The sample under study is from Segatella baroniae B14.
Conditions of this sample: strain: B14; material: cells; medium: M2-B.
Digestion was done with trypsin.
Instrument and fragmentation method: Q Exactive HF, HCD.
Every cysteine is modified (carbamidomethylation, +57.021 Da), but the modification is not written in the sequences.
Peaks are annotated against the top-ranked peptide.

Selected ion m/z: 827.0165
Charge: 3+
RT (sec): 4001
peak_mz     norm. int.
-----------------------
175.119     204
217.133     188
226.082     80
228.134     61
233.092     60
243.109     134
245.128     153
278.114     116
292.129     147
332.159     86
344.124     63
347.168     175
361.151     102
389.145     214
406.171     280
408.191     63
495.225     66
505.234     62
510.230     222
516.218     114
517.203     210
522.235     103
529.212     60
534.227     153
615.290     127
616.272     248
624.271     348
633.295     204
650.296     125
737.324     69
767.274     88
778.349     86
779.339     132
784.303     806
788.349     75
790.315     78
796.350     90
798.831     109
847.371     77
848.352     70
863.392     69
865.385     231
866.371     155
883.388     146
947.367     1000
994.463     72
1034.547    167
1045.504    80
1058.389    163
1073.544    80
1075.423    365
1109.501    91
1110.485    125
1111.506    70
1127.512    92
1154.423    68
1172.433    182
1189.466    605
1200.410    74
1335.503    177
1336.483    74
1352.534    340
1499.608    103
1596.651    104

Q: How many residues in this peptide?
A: Residues: 19.

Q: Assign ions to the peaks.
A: 175.12 y1 +R, 347.17 y3 +GD, 510.23 y4 +Y, 624.27 y5 +N, 784.30 y6 +C, 947.37 y7 +Y, 1075.42 y8 +Q, 1189.47 y9 +N, 1352.53 y10 +Y, 1499.61 y11 +F, 1596.65 y12 +P, 798.83 y12²⁺, 243.11 b2 +QN, 406.17 b3 +Y, 534.23 b4 +Q, 633.30 b5 +V, 796.35 b6 +Y, 883.39 b7 +S, 1127.51 b9 +PF, 767.27 y6-NH3, 1058.39 y8-NH3, 529.21 y8-H2O²⁺, 1172.43 y9-NH3, 1335.50 y10-NH3, 790.32 y12-NH3²⁺, 226.08 b2-NH3, 389.15 b3-NH3, 516.22 b4-H2O, 517.20 b4-NH3, 615.29 b5-H2O, 616.27 b5-NH3, 778.35 b6-H2O, 779.34 b6-NH3, 865.39 b7-H2O, 866.37 b7-NH3, 1109.50 b9-H2O, 1110.49 b9-NH3, 217.13 internal PF-CO, 228.13 internal QV, 245.13 internal PF, 278.11 internal NY, 292.13 internal YQ, 332.16 internal SPF, 408.19 internal PFY, 495.23 internal YSPF, 522.24 internal PFYN, 650.30 internal PFYNQ

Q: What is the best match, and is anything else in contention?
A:
1. QNYQVYSPFYNQYCNYGDR, 0.99

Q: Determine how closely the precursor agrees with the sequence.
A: The mass error is -2.4 ppm, as the calculated m/z is 827.0184.